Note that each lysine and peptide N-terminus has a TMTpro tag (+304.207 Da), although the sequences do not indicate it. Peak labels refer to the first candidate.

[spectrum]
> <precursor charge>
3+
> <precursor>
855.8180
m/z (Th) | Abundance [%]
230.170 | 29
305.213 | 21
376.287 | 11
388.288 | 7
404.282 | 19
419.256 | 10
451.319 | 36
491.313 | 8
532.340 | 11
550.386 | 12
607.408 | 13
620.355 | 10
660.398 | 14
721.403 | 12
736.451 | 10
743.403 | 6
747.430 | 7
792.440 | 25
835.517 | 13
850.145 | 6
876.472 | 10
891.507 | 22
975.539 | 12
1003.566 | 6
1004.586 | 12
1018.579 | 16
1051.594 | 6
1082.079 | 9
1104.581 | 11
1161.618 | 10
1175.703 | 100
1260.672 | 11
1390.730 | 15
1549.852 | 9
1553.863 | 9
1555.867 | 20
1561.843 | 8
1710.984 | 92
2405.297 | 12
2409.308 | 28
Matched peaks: {"y_1 +K": 451.32, "y_2 +V": 550.39, "y_5 +GEV": 835.52, "y_8 +PSR": 1175.70, "y_12": 1561.84, "b_1 +V": 404.28, "b_2 +S": 491.31, "b_3 +E": 620.36, "b_4 +T": 721.40, "b_5 +A": 792.44, "b_6 +V": 891.51, "b_7 +I": 1004.59, "b_11": 1390.73, "a_1": 376.29, "precursor-17^3": 850.15, "intact tag": 305.21}
Peptide candidates:
1. VSETAVISSPDPSRGEVVK (confidence 99%)
Modifications: only the fixed ones | Chemical formula: C99[13C]14H191N25[15N]4O37 | Monoisotopic mass: 2564.4307 Da | Matched intensity: 47% | Backbone bonds with an ion: 11 of 18 | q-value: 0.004

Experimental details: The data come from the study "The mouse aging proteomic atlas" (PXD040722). Source organism: Mus musculus. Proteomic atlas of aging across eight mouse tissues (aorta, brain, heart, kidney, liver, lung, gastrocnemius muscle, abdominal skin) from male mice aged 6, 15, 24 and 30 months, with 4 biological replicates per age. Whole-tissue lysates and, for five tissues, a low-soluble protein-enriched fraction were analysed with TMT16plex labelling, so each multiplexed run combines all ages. Recorded for this sample: strain: C57BL/6J; genotype: wild type; mixed in run: ages 6, 15, 24 and 30 months. The digest was prepared with trypsin. The instrument used was Orbitrap Fusion Lumos.